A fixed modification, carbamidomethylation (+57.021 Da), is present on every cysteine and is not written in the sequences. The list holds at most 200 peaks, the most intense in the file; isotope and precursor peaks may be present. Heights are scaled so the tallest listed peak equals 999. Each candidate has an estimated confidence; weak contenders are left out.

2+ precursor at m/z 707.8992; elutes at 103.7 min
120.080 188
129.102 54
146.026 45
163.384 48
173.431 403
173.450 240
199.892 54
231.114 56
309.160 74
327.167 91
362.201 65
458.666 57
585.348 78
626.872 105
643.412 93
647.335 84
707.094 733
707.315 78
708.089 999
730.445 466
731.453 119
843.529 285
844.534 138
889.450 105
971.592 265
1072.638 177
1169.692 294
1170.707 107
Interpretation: GSTPTQISEIIIR, probability 99%
PTMs: none | Calculated mass: 1413.7827 Da | Precursor error: +0.8 ppm | Share of listed intensity explained: 38%
Assigned peaks:
| m/z | ion |
|---|---|
| 327.17 | internal PTQ |
| 585.35 | y10++ |
| 626.87 | y11-H2O++ |
| 643.41 | y5 |
| 730.45 | y6 |
| 731.45 | y6 iso1 |
| 843.53 | y7 |
| 844.53 | y7 iso1 |
| 971.59 | y8 |
| 1072.64 | y9 |
| 1169.69 | y10 |

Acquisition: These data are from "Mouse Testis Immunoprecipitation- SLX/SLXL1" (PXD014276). Organism: Mus musculus. Immunoprecipitation of SLX/SLXL1 from mouse testis lysate followed by mass spectrometry. Testes from wild type, Slx knockout, Slxl1 knockout and double knockout males were compared to identify interacting proteins. Sample details: material: testis lysate; treatment: SLX/SLXL1 antibody immunoprecipitation. Proteins were subjected to digestion with trypsin. Fragment ions were generated by HCD.